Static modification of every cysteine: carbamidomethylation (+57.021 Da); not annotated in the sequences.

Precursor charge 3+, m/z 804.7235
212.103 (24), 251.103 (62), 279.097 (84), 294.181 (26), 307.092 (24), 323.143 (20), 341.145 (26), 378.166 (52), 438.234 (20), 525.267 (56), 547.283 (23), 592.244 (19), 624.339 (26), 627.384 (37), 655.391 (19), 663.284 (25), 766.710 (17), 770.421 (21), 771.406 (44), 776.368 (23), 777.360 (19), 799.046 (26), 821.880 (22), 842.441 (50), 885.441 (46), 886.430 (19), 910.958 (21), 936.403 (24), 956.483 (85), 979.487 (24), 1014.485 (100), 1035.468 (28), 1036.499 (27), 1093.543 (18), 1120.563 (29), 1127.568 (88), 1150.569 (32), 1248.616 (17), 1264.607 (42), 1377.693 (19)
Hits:
- NPENHALCVLNGHNAFVSGSFK (99%)
PTMs: only the fixed ones
Chemical formula: C105H158N32O32S
Matched intensity: 52%
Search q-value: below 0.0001
From protein: General transcription factor 3C polypeptide 3 (GTF3C3, Q9Y5Q9)
Precursor neutral mass: 2411.149 Da
Peak labels: y9 = 956.48; y5 = 525.27; y8 = 842.44; y7 = 771.41; y12 = 1264.61; y11 = 1150.57; b9 = 1035.47; y19²⁺ = 1036.50; parent-NH3³⁺ = 799.05; b3 = 341.15; y6 = 624.34; y2 = 294.18; b6 = 663.28; y18²⁺ = 979.49; b2 = 212.10; b8 = 936.40; b7 = 776.37; y17²⁺ = 910.96; b6-H2O²⁺ = 323.14; y4 = 438.23; b5 = 592.24; y13 = 1377.69; y10 = 1093.54; y21³⁺ = 766.71

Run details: organism=Homo sapiens. Conditions of this sample: strain: HEK293T; material: cells; treatment: paclitaxel (mitotic arrest); time: mitosis; medium: DMEM with 10% fetal bovine serum; extract: anti-FLAG immunoprecipitation, in-gel digest. Enzyme used for proteolysis: trypsin. Run on Q Exactive HF, fragmented with HCD.